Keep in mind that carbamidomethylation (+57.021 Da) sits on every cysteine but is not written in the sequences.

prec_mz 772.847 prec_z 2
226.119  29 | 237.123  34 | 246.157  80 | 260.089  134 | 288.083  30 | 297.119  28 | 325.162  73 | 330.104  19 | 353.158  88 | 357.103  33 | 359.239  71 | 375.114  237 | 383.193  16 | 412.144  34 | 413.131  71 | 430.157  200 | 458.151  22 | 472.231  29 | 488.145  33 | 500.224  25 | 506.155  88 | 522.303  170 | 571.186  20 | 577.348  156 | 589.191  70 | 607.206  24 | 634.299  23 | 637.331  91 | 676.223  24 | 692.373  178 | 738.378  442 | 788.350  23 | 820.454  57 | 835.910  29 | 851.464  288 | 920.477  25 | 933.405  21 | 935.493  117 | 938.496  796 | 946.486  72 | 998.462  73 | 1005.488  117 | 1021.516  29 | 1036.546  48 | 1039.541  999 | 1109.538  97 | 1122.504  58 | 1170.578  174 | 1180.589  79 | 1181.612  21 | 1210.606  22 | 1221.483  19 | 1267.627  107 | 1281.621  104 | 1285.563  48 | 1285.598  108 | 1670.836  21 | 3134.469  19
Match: SGDDMTSLTDYIAR 99%
Chemical formula: C63H101N17O26S
Calculated monoisotopic mass: 1543.6824 Da
Bond coverage: 10 of 13
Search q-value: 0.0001
Observed mass: 1543.679 Da
Order not shown by the fragments: S1-D3, A13-R14
Interpreted peaks:
246.16	y2
260.09	b3
288.08	internal GDD
357.10	b4-H2O
359.24	y3
375.11	b4
488.15	b5-H2O
506.16	b5
522.30	y4
589.19	b6-H2O
607.21	b6
634.30	y11-H2O^2+
637.33	y5
676.22	b7-H2O
738.38	y6
851.46	y7
920.48	y8-H2O
938.50	y8
1039.54	y9
1170.58	y10
1285.60	y11

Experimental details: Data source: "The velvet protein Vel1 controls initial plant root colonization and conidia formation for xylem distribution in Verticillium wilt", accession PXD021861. Biological source: Verticillium dahliae JR2. The protease used was trypsin. The spectra were recorded on Q Exactive HF. Where isotope peaks gave a fragment's charge, it was converted to its singly charged m/z.